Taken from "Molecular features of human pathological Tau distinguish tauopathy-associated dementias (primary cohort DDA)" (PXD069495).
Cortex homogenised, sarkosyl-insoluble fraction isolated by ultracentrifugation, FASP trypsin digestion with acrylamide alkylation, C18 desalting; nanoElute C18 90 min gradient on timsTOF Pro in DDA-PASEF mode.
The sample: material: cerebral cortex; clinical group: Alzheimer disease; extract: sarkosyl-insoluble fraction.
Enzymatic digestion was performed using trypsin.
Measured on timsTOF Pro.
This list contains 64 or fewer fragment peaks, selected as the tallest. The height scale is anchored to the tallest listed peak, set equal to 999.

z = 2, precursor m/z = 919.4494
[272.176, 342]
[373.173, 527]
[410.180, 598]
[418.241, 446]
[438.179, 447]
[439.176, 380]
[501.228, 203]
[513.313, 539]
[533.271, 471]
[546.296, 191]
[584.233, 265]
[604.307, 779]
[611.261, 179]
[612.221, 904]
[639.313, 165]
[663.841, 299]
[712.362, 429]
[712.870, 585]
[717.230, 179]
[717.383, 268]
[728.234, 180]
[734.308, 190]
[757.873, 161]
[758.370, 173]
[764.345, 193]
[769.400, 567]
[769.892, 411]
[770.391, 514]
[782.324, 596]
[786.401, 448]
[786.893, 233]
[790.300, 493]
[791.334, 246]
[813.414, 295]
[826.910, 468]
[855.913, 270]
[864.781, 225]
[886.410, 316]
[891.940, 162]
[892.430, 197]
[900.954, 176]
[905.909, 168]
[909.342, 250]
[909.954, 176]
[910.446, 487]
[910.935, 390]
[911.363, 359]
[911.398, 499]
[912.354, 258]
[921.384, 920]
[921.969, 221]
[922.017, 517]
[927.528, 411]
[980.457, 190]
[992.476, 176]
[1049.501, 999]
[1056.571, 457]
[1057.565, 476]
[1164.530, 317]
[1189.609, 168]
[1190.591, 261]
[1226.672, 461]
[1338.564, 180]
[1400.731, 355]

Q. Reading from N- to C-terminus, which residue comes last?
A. Arginine, i.e. R.

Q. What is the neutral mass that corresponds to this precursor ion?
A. It is 1836.884 Da, since (m/z − 1.00728) × 2 gives that value.

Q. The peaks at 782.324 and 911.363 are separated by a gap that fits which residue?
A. Taking the difference yields 129.039, in agreement with glutamate (E), residue mass 129.043.

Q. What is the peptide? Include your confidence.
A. GQDHC(+71.04)GIESEVVAGIPR
Posterior probability: 99%

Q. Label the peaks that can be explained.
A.
- 272.176: y2
- 513.313: y5
- 927.528: y9
- 1056.571: y10
- 1226.672: y12
- 1400.731: y13
- 769.400: y14^2
- 826.910: y15^2
- 438.179: b4
- 612.221: b5
- 782.324: b7
- 911.363: b8
- 410.180: a4
- 910.446: precursor-H2O^2
- 910.935: precursor-NH3^2
- 1057.565: y10 isotope

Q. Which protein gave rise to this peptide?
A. Cathepsin B (CTSB, P07858), residues 315 to 331.

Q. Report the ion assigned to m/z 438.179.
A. The ion at m/z 438.179 is b4, corresponding to the first 4 residues (GQDH), charge 1+.

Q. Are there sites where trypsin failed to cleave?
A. There are none.